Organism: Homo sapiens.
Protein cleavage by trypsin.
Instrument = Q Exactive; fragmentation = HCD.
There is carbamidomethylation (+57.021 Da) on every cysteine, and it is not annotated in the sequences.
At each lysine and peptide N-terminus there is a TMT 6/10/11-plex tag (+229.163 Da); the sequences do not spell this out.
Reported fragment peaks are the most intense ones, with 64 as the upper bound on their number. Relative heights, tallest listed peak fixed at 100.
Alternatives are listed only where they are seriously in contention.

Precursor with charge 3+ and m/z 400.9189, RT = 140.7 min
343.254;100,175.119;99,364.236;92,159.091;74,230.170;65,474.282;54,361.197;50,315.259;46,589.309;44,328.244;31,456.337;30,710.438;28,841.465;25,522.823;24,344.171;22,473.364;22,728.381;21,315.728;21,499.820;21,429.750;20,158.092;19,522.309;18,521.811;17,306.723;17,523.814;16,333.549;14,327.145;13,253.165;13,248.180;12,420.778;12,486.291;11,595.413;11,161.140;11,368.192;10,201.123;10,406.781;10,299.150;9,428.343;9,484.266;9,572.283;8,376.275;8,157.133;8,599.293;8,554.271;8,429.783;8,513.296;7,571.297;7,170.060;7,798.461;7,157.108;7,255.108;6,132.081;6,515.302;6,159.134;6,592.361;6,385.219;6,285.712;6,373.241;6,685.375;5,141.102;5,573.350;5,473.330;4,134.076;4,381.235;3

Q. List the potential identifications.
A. IIRDLWR
Estimated confidence: 99%

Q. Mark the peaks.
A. y1-H2O 157.108; y1-NH3 158.092; W immonium 159.091; y1 175.119; tag ion 230.170; b3^2+ 306.723; a1 315.259; b1 343.254; y2-NH3 344.171; y2 361.197; b4^2+ 364.236; internal IRD 385.219; b5^2+ 420.778; a2 428.343; y6^2+ 429.750; b2 456.337; y3 474.282; y4-H2O 571.297; y4-NH3 572.283; y4 589.309; b3-NH3 595.413; b4-NH3 710.438; y5-NH3 728.381; y6-NH3 841.465

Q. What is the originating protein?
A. DNA repair protein RAD50 (RAD50, Q92878), residues 1146 to 1152.

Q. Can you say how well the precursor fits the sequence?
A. A theoretical m/z of 400.9187 puts the error at +0.6 ppm.